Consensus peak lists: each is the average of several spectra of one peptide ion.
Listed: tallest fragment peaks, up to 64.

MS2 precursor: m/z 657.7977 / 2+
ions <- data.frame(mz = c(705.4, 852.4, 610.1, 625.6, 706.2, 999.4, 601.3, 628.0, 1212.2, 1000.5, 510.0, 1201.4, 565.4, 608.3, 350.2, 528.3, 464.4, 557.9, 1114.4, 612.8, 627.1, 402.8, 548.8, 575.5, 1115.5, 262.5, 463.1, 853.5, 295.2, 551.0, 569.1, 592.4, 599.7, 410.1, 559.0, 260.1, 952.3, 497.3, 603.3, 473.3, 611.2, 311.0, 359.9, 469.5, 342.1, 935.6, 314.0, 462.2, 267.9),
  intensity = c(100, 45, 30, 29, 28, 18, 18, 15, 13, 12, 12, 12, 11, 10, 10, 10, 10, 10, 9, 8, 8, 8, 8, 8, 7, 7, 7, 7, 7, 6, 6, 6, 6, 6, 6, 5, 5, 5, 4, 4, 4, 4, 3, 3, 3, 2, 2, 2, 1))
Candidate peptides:
* ISDM(ox)FPGSTSEK (confident, 99%)
Modifications: oxidation on M4
Molecular formula: C55H87N13O22S
Cleavages seen: 9 of 11
From protein: Uncharacterized protein tam13 (tam13, G2TRQ0)
Residues: 43-54
Protein's organism: Schizosaccharomyces pombe
Order not shown by the fragments: S10-K12
Peaks accounted for:
mz,ion
463.1,b4
464.4,y4
548.8,y10-H2O++
551.0,y5
557.9,y10++
601.3,y11++
608.3,y6
610.1,b5
611.2,b5 isotope
705.4,y7
852.4,y8
853.5,y8 isotope
952.3,b9
999.4,y9
1000.5,y9 isotope
1114.4,y10
1115.5,y10 isotope
1201.4,y11

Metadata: Sample from Schizosaccharomyces pombe. Which fragmentation method? CID. Low-resolution MS/MS; allow 0.5 m/z on fragment masses.